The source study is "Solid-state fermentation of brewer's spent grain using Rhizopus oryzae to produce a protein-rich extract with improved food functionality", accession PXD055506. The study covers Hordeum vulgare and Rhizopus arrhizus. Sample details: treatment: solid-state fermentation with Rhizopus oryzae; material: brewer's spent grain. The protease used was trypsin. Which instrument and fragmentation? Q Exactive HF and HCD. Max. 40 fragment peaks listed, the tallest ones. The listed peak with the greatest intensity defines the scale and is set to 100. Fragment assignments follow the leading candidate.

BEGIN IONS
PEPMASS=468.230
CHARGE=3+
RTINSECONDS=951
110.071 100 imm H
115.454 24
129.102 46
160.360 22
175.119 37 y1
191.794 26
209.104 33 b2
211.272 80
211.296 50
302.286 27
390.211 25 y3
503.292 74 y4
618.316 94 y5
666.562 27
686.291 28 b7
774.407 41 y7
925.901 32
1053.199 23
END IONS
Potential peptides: {"AHSSM(+15.99)VGVDLSQR": "firm"}
Modifications: oxidation on M5 | Chemical formula: C56H95N19O21S | Calculated monoisotopic mass: 1401.6671 Da | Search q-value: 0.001 | Neutral mass: 1401.668 Da